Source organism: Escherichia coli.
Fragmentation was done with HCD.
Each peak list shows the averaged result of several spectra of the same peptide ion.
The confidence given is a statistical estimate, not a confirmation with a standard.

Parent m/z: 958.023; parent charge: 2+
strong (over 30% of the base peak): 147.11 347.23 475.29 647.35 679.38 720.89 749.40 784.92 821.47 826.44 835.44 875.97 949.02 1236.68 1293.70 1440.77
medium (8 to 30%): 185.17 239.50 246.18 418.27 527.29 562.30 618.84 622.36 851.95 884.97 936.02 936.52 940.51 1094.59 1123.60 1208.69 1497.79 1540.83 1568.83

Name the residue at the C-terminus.
K (lysine).

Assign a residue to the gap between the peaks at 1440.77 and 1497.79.
The separation is 57.02, consistent with glycine (G) at residue mass 57.02.

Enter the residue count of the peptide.
It has 19 residues.

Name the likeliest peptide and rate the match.
VISHRVETGSGIGFGATVK
Match confidence: 0.99
Other candidates: -

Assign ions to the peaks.
b17-H2O²⁺: 826.44
parent-H2O²⁺: 949.02
b15²⁺: 749.40
b12: 1236.68
b16²⁺: 784.92
y7: 679.38
b17²⁺: 835.44
y3: 347.23
b13²⁺: 647.35
y5: 475.29
b7: 821.47
b18-H2O²⁺: 875.97
b14: 1440.77
y1: 147.11
b14²⁺: 720.89
b13: 1293.70
b16: 1568.83
y2: 246.18
y17²⁺: 851.95
a12: 1208.69
y10: 936.52
y12: 1094.59
b18²⁺: 884.97
b11: 1123.60
b11²⁺: 562.30
b12²⁺: 618.84
a16: 1540.83
b15: 1497.79
y6: 622.36
a2: 185.17
y4: 418.27

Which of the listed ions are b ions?
b7, b11, b12, b13, b14, b15, b16, b17 and b18.

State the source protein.
ATP-dependent Clp protease ATP-binding subunit ClpX (clpX, P0A6H1), residues 257 to 275.